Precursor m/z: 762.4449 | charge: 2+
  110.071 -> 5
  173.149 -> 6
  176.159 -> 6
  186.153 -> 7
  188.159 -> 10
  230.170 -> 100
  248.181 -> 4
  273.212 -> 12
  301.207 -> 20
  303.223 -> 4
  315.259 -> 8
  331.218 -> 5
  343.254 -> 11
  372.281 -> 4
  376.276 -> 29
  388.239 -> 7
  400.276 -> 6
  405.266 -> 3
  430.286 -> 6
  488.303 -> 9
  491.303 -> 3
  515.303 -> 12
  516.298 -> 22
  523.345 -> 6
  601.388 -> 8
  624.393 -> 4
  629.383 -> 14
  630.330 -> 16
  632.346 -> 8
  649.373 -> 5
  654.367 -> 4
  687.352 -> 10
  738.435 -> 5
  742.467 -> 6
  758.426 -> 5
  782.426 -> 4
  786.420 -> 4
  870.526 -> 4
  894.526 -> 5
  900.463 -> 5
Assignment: [TMT6plex]-TGQLIQYDK[TMT6plex], probability 99%
Modified residues: a TMT 6/10/11-plex tag on the N-terminus and a TMT 6/10/11-plex tag on K9; Molecular formula: C63[13C]8H116N14[15N]2O20; Calculated mass: 1522.8761 Da; Mass error: -0.6 ppm; Bond coverage: 8 of 8; Protein match: Probable E3 ubiquitin-protein ligase HERC4 (Herc4, Q6PAV2); Location: 607-615; Taxon: Mus musculus; Residues the ladder does not order: none
Annotation: 376.28 (y1); 491.30 (y2); 654.37 (y3); 782.43 (y4); 331.22 (b1); 388.24 (b2); 516.30 (b3); 629.38 (b4); 742.47 (b5); 870.53 (b6); 303.22 (a1); 488.30 (a3); 601.39 (a4); 230.17 (whole tag)
Probable second peptide in the scan: [TMT6plex]-AVDDGVNTFK[TMT6plex], 2+, precursor 762.43. Ions: 400.28 (b2); 515.30 (b3); 523.35 (y2); 624.39 (y3); 630.33 (b4); 687.35 (b5); 738.44 (y4); 786.42 (b6); 894.53 (y6); 900.46 (b7)

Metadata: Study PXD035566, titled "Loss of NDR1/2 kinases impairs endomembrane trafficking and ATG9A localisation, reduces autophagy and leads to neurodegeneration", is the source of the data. The biological material was derived from Mus musculus. Conditions of this sample: strain: C57BL/6J background; material: hippocampus; time: postnatal day 20; extract: total proteome (phospho-enrichment flow-through), high-pH reversed-phase fraction; tmt mix: 5 control and 5 Ndr1/2 double knockout hippocampi; fraction: high-pH fraction 4. The peptides result from digestion with trypsin. The measurements used Orbitrap Eclipse as the mass spectrometer and HCD for fragmentation.